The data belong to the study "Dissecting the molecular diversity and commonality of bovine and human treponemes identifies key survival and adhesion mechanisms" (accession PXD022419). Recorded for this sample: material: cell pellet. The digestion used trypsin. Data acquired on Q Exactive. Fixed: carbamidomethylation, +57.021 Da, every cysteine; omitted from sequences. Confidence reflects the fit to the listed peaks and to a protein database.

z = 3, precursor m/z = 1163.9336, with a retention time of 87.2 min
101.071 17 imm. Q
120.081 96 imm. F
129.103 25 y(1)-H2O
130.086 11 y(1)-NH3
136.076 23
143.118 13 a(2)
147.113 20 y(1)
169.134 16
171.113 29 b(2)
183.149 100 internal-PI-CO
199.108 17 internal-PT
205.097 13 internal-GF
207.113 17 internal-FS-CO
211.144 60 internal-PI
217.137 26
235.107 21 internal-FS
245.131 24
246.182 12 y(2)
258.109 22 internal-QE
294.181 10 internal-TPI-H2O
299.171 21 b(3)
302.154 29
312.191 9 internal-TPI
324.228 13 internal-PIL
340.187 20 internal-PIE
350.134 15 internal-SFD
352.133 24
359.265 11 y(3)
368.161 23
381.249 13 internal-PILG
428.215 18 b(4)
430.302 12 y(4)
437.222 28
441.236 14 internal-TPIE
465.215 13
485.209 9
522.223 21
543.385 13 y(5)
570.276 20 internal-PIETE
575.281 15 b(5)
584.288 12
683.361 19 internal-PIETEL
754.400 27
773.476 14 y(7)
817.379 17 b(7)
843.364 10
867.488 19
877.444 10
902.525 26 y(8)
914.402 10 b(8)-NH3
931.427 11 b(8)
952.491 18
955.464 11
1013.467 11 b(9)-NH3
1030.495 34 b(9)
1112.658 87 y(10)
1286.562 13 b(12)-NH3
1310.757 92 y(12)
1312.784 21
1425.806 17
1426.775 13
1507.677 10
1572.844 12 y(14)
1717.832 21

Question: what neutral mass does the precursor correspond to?
Multiplying (m/z − 1.00728) by 3 gives a neutral mass of 3488.779 Da.

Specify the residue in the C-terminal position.
It is lysine (K).

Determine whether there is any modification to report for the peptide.
No, none.

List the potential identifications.
AVQEFNQNVEGSPILGFSFDPTPIETELALVK, 99%

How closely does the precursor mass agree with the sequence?
+2.1 ppm, based on a calculated m/z of 1163.9311.

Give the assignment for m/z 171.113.
At m/z 171.113: b(2), corresponding to the first 2 residues (AV), charge 1+.

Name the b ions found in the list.
b2, b3, b4, b5, b7, b8 and b9.

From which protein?
ABC transporter substrate-binding protein (FUT82_11525, A0AAE6IWM9, Treponema phagedenis), residues 398 to 429 (shared; other genes: 1).